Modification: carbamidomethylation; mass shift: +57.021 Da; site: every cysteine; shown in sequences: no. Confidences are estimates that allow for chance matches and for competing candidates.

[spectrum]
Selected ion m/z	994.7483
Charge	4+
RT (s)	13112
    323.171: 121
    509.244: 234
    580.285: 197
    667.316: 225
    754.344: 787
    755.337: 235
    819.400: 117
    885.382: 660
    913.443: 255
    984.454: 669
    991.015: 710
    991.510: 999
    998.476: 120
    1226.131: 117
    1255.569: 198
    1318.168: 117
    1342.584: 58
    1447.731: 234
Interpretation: KLDELKPSIQWWEAGAQPPQFLASGDVVMSSAYNGR
How sure: 90%
Also possible: n/a
PTMs: none; Chemical formula: C179H271N47O54S; Calculated monoisotopic mass: 3974.9625 Da; Error: +0.4 ppm; Protein: Polyamine ABC transporter, periplasmic polyamine-binding protein (PP_0412, Q88QS6); Position in protein: 196-231; Precursor neutral mass: 3974.964 Da
Annotated peaks: 323.171 = int(QPP); 509.244 = y4+; 580.285 = y5+; 667.316 = y6+; 754.344 = y7+; 885.382 = y8+; 984.454 = y9+; 991.015 = b17++; 991.510 = b17++ isotope; 998.476 = y19++; 1255.569 = y12+; 1342.584 = y13+

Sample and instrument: Origin (species): Pseudomonas putida KT2440. The sample: strain: PaW85 (KT2440 isogenic); material: whole cells; genotype: truA deletion; medium: M9 glucose + casamino acids; time: mid-log phase. The digestion used trypsin. Instrument | LTQ Orbitrap XL.